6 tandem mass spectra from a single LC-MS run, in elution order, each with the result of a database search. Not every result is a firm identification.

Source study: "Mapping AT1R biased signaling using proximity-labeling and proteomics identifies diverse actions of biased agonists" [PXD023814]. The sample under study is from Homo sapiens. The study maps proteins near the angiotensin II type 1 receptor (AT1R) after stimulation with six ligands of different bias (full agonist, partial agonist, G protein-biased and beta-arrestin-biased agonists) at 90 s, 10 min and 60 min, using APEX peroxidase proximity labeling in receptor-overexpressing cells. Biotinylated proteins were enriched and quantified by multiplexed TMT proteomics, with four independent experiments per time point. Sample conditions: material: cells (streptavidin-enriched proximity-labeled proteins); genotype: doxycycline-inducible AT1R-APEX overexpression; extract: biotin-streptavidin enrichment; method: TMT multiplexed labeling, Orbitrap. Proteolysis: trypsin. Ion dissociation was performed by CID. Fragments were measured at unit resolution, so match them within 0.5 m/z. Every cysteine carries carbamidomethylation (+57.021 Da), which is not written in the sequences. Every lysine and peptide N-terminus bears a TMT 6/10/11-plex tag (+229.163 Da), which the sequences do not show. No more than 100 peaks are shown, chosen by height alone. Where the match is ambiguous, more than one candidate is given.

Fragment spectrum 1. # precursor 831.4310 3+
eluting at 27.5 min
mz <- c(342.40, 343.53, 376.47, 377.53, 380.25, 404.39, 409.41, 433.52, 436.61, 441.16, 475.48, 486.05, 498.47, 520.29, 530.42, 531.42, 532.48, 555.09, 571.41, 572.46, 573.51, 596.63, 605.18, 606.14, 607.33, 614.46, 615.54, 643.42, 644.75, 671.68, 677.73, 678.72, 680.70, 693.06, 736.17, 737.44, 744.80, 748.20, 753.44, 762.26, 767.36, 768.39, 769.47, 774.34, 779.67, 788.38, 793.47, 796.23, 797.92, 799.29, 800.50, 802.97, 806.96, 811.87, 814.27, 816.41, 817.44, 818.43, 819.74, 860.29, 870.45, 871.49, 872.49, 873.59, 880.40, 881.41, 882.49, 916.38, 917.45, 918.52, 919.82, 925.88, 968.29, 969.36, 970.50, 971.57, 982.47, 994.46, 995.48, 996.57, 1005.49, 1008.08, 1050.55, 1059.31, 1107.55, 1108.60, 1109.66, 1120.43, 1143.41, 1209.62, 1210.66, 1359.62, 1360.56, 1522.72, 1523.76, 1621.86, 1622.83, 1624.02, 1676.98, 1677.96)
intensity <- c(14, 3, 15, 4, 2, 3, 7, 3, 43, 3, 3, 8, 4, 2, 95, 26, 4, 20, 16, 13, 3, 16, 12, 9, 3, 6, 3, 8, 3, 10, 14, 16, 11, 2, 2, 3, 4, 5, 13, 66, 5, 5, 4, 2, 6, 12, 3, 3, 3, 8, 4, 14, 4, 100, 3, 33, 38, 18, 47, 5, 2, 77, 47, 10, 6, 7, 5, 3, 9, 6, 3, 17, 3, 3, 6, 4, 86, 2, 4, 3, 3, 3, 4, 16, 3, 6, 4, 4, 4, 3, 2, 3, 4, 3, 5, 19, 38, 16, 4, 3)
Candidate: SSPLGQNDN[Deamidated]SEYVPMLPGK
Conf.: tentative
Lower-ranked matches: SSPLGQN[Deamidated]DNSEYVPMLPGK (doubtful); SSPLGQ[Deamidated]NDNSEYVPMLPGK (doubtful)
Same sequence; the site is what is uncertain.
Peak annotations for the first candidate: 811.87 = b13++, 530.42 = y3, 871.49 = y6, 762.26 = b12++, 872.49 = y6 isotope, 436.61 = y6++, 531.42 = y3 isotope, 1621.86 = b13, 925.88 = b15++, 1059.31 = b18++, 376.47 = y1, 680.70 = b11++, 671.68 = b11-H2O++ or b5, 799.29 = b6, 486.05 = y7++, 614.46 = b4, 377.53 = y1 isotope, 433.52 = y2, 404.39 = b2, 1359.62 = b11, 1522.72 = b12

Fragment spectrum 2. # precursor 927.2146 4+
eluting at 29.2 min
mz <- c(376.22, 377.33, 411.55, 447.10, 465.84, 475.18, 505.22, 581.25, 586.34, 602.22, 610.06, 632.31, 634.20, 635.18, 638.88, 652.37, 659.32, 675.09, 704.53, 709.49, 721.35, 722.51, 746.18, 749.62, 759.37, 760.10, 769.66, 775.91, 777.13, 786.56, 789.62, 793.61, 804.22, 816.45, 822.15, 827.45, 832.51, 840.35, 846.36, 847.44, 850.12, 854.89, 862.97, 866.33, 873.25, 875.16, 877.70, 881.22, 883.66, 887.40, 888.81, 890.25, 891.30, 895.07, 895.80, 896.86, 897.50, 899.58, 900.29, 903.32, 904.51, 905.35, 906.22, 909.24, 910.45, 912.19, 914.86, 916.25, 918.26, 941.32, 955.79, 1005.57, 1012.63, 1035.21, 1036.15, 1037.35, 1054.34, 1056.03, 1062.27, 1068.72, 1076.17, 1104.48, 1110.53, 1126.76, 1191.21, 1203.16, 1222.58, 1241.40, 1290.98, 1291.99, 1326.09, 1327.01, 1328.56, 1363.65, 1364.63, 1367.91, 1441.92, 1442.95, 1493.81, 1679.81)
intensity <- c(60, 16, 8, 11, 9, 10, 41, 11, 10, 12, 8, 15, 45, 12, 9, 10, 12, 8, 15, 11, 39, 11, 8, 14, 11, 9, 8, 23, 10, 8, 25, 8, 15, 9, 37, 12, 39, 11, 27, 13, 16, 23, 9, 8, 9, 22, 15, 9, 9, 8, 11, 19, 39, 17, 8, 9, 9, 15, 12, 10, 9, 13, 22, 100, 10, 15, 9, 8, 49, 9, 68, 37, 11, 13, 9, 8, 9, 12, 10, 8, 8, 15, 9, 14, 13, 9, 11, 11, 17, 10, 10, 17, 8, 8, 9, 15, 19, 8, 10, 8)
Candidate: HPVTGQPSQDNCIFVVNEQTVATMTSEEK picked at isotope +1
Conf.: leaning
Lower-ranked matches: HPVTGQPSQDN[Deamidated]CIFVVNEQTVATMTSEEK (doubtful); HPVTGQPSQDNCIFVVN[Deamidated]EQTVATMTSEEK (doubtful)
Deamidation and a 13C precursor both add about 1 Da.
Peak annotations for the first candidate: 955.79 = b15++, 376.22 = y1, 634.20 = y3, 505.22 = y2, 721.35 = y4 or b5, 832.51 = b13++, 775.91 = b12++, 377.33 = y1 isotope, 1126.76 = b18++, 635.18 = y3 isotope, 581.25 = b9++, 1326.09 = b22++, 1054.34 = y7, 638.88 = b10++, 1679.81 = y13-NH3

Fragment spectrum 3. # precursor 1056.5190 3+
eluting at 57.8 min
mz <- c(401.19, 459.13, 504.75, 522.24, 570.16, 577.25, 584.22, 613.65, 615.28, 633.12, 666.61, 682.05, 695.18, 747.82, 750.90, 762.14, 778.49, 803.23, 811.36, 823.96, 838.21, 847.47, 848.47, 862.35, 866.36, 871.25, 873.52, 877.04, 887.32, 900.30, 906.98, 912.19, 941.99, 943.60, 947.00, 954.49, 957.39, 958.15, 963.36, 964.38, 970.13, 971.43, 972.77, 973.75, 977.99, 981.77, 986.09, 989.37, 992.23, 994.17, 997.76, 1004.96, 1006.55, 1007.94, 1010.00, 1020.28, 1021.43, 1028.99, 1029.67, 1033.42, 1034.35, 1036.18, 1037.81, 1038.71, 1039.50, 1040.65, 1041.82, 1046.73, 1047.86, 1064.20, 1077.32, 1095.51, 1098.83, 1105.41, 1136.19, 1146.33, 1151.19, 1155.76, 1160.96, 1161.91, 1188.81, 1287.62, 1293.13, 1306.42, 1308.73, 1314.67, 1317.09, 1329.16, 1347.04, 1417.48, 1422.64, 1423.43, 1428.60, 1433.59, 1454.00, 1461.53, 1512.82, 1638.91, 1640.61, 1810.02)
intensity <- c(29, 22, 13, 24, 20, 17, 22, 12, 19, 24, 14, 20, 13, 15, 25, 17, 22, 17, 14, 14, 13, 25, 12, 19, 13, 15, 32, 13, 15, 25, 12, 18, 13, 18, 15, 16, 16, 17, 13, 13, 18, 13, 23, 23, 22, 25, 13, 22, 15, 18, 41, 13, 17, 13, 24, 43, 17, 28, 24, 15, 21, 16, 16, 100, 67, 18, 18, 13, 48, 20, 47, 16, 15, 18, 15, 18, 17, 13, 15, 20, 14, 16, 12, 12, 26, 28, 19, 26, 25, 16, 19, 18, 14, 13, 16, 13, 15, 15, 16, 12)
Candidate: CAGPGGGGGGGAPGALWTEAREQALCGPGLR picked at isotope +1
Conf.: doubtful
Peak annotations: 1077.32 = y20++, 900.30 = b9, 1034.35 = b21++, 615.28 = b4, 957.39 = b10, 954.49 = y9-NH3, 1098.83 = b22++, 971.43 = y9

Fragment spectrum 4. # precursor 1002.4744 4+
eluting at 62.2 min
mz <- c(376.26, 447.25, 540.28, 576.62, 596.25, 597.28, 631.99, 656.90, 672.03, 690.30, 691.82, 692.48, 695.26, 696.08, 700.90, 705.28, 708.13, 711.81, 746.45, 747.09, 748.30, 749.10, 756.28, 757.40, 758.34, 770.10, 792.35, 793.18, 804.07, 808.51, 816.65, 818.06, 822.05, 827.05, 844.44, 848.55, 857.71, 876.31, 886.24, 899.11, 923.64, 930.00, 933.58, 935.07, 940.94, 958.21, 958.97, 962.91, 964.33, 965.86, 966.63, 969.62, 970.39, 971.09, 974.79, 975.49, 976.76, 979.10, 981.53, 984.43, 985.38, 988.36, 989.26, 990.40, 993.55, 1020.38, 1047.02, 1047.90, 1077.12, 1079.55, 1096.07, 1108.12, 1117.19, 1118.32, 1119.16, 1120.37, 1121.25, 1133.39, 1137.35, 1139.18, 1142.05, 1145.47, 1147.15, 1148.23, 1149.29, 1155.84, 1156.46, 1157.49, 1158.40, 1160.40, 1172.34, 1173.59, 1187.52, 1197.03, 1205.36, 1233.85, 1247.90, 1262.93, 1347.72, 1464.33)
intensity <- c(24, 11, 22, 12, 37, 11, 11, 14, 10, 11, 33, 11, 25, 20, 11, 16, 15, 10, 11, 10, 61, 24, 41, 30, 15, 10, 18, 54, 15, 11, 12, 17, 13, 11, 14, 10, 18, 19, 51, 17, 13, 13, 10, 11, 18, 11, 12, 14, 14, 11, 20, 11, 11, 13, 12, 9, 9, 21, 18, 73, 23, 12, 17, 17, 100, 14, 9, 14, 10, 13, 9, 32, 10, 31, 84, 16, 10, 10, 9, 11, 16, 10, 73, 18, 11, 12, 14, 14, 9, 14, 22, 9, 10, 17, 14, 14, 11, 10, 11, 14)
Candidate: VWDFYTEETLAEGPPYDWELAQGPPEPPEEER picked at isotope +1
Conf.: tentative
Peak annotations: 1147.15 = y20++, 793.18 = b11++, 756.28 = y6, 1118.32 = y19++, 1464.33 = b23++, 1079.55 = y9

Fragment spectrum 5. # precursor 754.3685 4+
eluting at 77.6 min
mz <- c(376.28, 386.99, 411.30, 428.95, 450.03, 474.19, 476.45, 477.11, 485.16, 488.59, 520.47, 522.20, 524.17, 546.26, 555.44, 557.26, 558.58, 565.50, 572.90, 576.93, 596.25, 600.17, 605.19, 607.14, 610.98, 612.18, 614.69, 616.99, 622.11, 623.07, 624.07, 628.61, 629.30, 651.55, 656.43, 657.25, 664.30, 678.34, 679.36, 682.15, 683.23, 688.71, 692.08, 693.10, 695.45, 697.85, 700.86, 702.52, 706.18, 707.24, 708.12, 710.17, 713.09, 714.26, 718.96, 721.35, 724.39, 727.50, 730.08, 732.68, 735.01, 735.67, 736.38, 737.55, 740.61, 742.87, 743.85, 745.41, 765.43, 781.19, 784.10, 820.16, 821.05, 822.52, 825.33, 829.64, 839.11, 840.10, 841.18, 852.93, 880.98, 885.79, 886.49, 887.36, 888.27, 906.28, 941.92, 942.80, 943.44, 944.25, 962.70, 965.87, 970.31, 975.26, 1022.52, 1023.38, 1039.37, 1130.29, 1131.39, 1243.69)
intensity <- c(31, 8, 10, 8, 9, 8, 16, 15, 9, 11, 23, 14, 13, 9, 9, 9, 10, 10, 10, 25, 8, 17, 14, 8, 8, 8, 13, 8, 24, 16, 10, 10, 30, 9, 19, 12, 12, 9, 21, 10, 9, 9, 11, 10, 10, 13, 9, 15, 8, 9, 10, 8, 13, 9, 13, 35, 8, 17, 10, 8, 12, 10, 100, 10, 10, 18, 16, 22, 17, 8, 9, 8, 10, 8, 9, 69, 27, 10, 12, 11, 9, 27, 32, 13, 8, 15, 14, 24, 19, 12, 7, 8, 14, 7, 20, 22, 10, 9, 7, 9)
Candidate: EYTESMCLLESELEAQLGEFHLR picked at isotope +1
Conf.: confident
Mods: only the fixed ones
Bonds covered: 6 of 22
Peak annotations: 829.64 = y14++, 721.35 = y12++, 942.80 = y16++, 1022.52 = y17++, 970.31 = b6, 522.20 = b2, 1243.69 = b8, 724.39 = a4

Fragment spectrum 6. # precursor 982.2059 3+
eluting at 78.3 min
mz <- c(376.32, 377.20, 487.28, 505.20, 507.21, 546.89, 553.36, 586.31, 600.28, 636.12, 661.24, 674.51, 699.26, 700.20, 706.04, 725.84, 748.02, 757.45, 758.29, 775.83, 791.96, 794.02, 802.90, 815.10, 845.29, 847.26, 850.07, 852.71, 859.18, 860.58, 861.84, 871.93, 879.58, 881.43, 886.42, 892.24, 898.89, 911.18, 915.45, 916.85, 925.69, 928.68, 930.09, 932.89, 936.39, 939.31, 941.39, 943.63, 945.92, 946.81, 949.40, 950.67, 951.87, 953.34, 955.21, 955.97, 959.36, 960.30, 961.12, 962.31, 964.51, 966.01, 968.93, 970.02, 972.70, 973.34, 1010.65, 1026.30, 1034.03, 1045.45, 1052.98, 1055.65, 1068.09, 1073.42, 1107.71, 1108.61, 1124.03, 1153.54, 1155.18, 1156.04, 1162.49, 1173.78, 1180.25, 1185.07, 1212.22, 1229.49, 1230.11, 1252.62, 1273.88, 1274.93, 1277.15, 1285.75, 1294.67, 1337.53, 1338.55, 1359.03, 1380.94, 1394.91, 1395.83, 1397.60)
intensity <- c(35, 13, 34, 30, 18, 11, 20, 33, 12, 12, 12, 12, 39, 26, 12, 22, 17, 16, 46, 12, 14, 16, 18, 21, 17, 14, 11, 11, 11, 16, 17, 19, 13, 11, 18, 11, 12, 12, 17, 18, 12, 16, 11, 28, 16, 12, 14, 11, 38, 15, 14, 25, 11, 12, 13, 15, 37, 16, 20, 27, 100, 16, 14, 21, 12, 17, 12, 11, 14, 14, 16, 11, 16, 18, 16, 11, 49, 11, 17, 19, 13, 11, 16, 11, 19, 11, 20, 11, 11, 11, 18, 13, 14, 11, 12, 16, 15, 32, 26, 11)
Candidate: QEVLPLTLELEILENPPEEMK and a sodium ion in place of a proton (+21.982 Da), position not fixed by the fragments
Conf.: fairly confident
Peak annotations: 1124.03 = y17++, 699.26 = b4, 959.36 = y6, 376.32 = y1, 487.28 = b2, 586.31 = b3, 725.84 = y10++, 507.21 = y2, 1073.42 = y7, 748.02 = b11++, 1155.18 = b18++, 1180.25 = y18++, 960.30 = y6 isotope, 847.26 = y12++, 377.20 = y1 isotope, 1010.65 = b7, 1338.55 = y9 isotope, 1337.53 = y9, 1252.62 = b9